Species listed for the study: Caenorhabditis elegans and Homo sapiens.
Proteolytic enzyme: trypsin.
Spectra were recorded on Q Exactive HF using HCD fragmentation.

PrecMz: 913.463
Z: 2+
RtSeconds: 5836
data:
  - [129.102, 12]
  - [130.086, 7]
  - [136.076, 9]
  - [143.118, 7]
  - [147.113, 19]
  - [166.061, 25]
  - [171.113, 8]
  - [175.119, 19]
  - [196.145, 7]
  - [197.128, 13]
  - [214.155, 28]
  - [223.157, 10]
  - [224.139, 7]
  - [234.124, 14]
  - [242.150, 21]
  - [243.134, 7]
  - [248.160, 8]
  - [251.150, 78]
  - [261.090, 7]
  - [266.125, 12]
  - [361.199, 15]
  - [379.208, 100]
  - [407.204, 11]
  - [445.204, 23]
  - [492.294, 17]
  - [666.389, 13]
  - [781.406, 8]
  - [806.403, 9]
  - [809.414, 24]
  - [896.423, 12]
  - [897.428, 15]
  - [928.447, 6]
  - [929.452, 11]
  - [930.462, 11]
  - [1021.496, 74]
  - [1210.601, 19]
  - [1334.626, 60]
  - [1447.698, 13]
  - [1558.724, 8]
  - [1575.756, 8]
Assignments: y1+ at 175.119; y7+ at 809.414; y9+ at 1021.496; y12+ at 1334.626; y13+ at 1447.698; y14+ at 1575.756; b2+ at 251.150; b3+ at 379.208; b4+ at 492.294; y14-NH3+ at 1558.724; b3-H2O+ at 361.199; a2+ at 223.157; internal-QL-CO at 214.155; internal-QL at 242.150; internal-EI at 243.134; internal-HQ at 266.125
Best hit: IHQLPTDPDASEISFR (90%)
Modified residues: none
Share of listed intensity explained: 64%
Backbone bonds with an ion: 6 of 15
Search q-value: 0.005
Taxon: Caenorhabditis elegans
Measured neutral mass: 1824.911 Da
Order not fixed by the main ion series: I1-H2, P5-D7, P8-D9, A10-F15